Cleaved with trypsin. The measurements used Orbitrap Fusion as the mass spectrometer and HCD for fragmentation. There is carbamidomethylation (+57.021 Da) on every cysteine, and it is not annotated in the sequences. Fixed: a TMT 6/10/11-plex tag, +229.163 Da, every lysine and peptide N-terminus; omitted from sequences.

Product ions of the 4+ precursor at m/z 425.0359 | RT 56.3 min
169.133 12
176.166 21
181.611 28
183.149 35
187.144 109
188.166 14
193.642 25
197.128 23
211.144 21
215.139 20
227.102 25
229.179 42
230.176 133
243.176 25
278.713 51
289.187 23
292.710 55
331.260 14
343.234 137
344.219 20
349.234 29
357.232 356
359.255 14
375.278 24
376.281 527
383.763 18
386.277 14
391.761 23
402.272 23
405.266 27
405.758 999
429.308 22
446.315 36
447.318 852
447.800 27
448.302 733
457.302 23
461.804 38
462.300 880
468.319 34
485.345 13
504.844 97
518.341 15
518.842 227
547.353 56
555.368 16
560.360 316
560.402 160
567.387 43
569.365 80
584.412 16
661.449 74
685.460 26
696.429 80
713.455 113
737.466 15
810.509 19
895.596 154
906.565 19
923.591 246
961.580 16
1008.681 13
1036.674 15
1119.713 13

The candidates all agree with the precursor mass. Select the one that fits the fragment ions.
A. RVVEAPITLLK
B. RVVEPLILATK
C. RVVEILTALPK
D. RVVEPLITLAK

D, peptide RVVEPLITLAK. The matched b and y ions number 9 for A, 16 for B, 9 for C and 19 for D.

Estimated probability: 99%
Assigned peaks:
183.149	int PL-CO
187.144	int IT-CO
193.642	b1²⁺
197.128	int IT-H2O
211.144	int PL
215.139	int IT
227.102	int EP
243.176	b2²⁺
292.710	b3²⁺
357.232	b4²⁺
359.255	y1-NH3
376.281	y1
386.277	b1
405.758	b5²⁺
429.308	y2-H2O
447.318	y2
462.300	b6²⁺
468.319	b2-NH3
485.345	b2
518.842	b7²⁺
560.360	b8-H2O²⁺
560.402	y3
567.387	b3-NH3
569.365	b8²⁺
584.412	b3
661.449	y4
685.460	a4
696.429	b4-NH3
713.455	b4
810.509	b5
895.596	a6
906.565	b6-NH3
923.591	b6
1008.681	a7
1036.674	b7
1119.713	b8-H2O